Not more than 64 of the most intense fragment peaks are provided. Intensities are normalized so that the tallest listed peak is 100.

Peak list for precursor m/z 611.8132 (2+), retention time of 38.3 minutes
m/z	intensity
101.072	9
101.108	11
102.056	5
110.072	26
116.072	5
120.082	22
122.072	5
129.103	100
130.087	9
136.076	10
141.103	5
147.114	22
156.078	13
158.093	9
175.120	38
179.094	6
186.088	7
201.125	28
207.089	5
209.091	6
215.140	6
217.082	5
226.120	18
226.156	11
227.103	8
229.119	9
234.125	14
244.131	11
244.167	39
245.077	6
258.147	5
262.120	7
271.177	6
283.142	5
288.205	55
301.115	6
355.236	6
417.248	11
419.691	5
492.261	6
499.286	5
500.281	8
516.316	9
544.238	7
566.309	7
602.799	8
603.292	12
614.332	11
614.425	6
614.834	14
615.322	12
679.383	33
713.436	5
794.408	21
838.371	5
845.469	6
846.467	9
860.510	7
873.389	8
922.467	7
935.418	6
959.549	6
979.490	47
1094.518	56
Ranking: {"KDGQDYVEIR": "90%"}
Mods: none
Species: Candida albicans
Order not shown by the fragments: none
Explained peaks: 101.072 -> imm. Q, 101.108 -> a1, 102.056 -> imm. E, 136.076 -> imm. Y, 158.093 -> y1-NH3, 175.120 -> y1, 186.088 -> internal GQ, 201.125 -> internal VE-CO, 226.120 -> b2-H2O, 227.103 -> b2-NH3, 229.119 -> internal VE, 244.131 -> b2, 271.177 -> y2-NH3, 283.142 -> b3-H2O, 288.205 -> y2, 301.115 -> internal DGQ, 417.248 -> y3, 499.286 -> y4-NH3, 516.316 -> y4, 544.238 -> b5, 602.799 -> p-H2O++, 603.292 -> p-NH3++, 679.383 -> y5, 794.408 -> y6, 922.467 -> y7, 935.418 -> b8, 979.490 -> y8, 1094.518 -> y9

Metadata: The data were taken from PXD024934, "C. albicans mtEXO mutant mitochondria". In terms of species, the sample is from Candida albicans. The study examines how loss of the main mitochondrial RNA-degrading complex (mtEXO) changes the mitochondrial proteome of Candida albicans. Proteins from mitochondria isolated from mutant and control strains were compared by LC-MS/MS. Sample details: material: isolated mitochondria; extract: FASP trypsin digest. The protein sample was treated with trypsin for digestion. Precursors were fragmented using HCD; instrument: LTQ Orbitrap Elite.